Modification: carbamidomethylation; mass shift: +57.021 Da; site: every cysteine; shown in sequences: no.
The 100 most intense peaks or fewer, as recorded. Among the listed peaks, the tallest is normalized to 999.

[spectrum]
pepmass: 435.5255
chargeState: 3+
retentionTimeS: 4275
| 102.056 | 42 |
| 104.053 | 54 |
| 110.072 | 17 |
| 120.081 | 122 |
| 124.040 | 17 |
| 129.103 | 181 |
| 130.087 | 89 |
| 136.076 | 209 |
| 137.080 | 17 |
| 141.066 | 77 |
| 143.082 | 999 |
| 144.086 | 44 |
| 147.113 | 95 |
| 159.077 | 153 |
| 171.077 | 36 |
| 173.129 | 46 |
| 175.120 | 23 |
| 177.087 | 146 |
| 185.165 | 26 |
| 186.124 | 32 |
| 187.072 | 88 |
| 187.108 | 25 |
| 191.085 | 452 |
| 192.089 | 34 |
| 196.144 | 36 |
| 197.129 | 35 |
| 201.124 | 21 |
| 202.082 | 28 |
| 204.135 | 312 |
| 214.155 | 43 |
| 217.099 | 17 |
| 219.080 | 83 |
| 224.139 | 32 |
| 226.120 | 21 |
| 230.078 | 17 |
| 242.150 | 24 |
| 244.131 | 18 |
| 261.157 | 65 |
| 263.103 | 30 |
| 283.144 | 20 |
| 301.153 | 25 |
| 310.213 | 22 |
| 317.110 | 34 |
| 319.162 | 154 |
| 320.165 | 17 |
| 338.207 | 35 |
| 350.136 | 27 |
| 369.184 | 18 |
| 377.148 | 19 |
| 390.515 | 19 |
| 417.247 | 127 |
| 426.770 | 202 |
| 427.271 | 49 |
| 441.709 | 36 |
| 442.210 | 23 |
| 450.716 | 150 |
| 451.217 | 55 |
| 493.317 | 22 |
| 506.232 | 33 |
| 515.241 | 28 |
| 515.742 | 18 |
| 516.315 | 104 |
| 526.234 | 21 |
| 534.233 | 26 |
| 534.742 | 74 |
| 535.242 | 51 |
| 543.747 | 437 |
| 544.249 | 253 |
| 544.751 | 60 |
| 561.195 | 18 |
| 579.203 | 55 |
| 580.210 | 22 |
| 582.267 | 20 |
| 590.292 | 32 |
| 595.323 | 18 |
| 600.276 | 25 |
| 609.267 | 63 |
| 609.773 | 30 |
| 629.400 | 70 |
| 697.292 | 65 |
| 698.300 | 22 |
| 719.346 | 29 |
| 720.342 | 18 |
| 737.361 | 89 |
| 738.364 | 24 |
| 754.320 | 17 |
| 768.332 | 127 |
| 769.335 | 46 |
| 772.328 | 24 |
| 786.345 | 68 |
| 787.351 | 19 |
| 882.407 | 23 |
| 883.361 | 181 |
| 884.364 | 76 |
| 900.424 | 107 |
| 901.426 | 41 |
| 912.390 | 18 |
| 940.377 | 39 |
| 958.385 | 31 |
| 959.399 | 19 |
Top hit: SMGEYFRDN(deam)GK [firm, 99%]
Precursor error: +3.3 ppm
Matched intensity: 53%
Species: Homo sapiens
Measured neutral mass: 1303.555 Da
Order taken from the database: R7-D8
Explained peaks: 102.056 = E immonium | 104.053 = M immonium | 120.081 = F immonium | 129.103 = y1-H2O | 130.087 = y1-NH3 | 136.076 = Y immonium | 137.080 = Y immonium isotope | 147.113 = y1 | 159.077 = int(GE-CO) | 186.124 = y2-H2O | 187.072 = int(GE) | 187.108 = y2-NH3 | 191.085 = a2 | 192.089 = a2 isotope | 204.135 = y2 | 219.080 = b2 | 301.153 = y3-H2O | 319.162 = y3 | 320.165 = y3 isotope | 350.136 = int(GEY) | 369.184 = y6^2 | 441.709 = y7-H2O^2 | 442.210 = y7-H2O^2 isotope | 450.716 = y7^2 | 451.217 = y7^2 isotope | 506.232 = y8-H2O^2 | 515.241 = y8^2 | 515.742 = y8^2 isotope | 534.233 = int(FRDN(deam)) | 534.742 = y9-H2O^2 | 535.242 = y9-H2O^2 isotope | 543.747 = y9^2 | 544.249 = y9^2 isotope | 544.751 = y9^2 2nd isotope | 582.267 = int(YFRD) | 590.292 = y5 | 609.267 = y10^2 | 609.773 = y10^2 isotope | 719.346 = y6-H2O | 737.361 = y6 | 738.364 = y6 isotope | 882.407 = y7-H2O | 900.424 = y7 | 901.426 = y7 isotope

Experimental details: Sample origin: Homo sapiens. The sample: material: colorectal tissue, microdissected cells (FFPE); clinical group: adenoma. Fragmentation by HCD.